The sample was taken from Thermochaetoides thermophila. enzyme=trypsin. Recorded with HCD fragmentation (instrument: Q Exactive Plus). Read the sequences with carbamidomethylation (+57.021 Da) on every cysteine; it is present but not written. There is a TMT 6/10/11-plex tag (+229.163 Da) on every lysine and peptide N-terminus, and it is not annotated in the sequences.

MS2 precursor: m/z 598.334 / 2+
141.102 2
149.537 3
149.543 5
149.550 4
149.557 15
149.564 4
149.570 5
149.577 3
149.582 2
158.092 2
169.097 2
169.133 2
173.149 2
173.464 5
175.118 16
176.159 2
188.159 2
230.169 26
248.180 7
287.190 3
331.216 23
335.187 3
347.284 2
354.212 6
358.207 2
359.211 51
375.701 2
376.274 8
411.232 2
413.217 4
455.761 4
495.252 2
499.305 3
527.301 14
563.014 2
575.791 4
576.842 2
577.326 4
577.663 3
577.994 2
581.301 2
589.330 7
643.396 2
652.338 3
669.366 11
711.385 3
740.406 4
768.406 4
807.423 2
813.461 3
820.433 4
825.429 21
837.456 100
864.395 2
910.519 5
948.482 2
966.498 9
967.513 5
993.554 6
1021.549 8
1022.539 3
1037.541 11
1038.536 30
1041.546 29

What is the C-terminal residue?
It is arginine (R).

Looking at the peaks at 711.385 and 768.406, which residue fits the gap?
The interval measures 57.021 and matches glycine (G), residue mass 57.021.

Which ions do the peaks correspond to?
y9 837.456 | b1 359.211 | whole tag 230.169 | a1 331.216 | b7 825.429 | y1 175.118 | b3 527.301 | y7 669.366 | b9 1021.549 | prec-H2O++ 589.330 | y3-NH3 354.212 | a9 993.554 | y8 740.406 | b6 768.406 | y9-NH3 820.433 | b5 711.385 | a3 499.305 | y7++ 335.187 | y7-NH3 652.338 | internal-PA-CO 141.102 | internal-PA 169.097 | y1-NH3 158.092 | y4-NH3 411.232 | b7-H2O 807.423 | internal-PSGGPV 495.252

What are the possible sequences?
{"EPAPSGGPVR": "99%"}

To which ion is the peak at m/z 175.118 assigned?
The ion at m/z 175.118 is y1, corresponding to the last residue (R), charge 1+.

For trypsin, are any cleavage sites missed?
No.

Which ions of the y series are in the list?
y1, y7, y8 and y9.

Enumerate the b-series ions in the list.
b1, b3, b5, b6, b7 and b9.